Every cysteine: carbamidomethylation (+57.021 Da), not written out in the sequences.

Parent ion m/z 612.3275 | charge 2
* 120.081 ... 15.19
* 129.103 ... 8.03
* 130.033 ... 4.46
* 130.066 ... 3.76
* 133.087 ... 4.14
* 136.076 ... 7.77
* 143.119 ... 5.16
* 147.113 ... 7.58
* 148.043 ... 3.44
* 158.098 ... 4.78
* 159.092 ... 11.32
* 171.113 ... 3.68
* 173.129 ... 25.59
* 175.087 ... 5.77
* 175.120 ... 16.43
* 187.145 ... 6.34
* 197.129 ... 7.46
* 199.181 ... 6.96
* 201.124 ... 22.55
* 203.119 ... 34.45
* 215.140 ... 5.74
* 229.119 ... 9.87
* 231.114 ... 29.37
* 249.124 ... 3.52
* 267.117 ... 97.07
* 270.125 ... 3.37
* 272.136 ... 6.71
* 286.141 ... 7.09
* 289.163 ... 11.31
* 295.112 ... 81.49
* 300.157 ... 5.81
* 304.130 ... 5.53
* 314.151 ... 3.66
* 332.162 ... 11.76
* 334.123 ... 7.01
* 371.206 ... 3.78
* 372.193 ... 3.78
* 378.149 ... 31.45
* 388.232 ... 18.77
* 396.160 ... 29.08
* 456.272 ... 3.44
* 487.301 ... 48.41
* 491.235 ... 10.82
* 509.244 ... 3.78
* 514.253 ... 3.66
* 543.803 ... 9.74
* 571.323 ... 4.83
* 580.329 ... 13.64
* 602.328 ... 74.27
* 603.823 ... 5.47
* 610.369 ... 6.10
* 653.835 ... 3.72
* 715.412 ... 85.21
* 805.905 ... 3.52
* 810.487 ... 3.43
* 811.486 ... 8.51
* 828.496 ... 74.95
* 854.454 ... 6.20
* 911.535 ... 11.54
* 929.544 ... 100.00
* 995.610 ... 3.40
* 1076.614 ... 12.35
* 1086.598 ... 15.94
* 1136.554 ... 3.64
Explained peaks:
imm. F: 120.081
y(1): 175.120
int(TL-CO): 187.145
int(TL-H2O): 197.129
int(LD-CO): 201.124
int(TL): 215.140
int(LD): 229.119
b(2)-CH4SO: 231.114
int(FT): 249.124
a(2): 267.117
y(2)-NH3: 272.136
y(2): 289.163
b(2): 295.112
b(3)-CH4SO: 332.162
y(3)-NH3: 371.206
b(3)-H2O: 378.149
y(3): 388.232
b(3): 396.160
y(8)-H2O++: 456.272
y(4): 487.301
b(4)-H2O: 491.235
b(4): 509.244
parent-CH4SO++: 580.329
y(5): 602.328
y(6): 715.412
y(7)-H2O: 810.487
y(7): 828.496
y(8)-H2O: 911.535
y(8): 929.544
y(9): 1076.614
What it could be:
1. M(ox)FTLLDVVNR - confident, 99%
Modifications: oxidation on M1 | Monoisotopic mass: 1222.6380 Da | Bond coverage: 9 of 9 | Protein: Chondroitin sulfate proteoglycan 4 (CSPG4, Q6UVK1) | Taxon: Homo sapiens | Precursor neutral mass: 1222.640 Da | Residues the ladder does not order: none

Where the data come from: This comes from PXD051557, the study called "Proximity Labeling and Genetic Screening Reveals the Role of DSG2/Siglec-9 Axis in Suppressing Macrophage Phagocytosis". Sample species: Homo sapiens. Sample conditions: strain: A375 melanoma cell line; material: cells; extract: streptavidin enrichment of biotinylated proteins. Digestion protease: trypsin. Acquisition details: instrument Q Exactive, fragmentation HCD.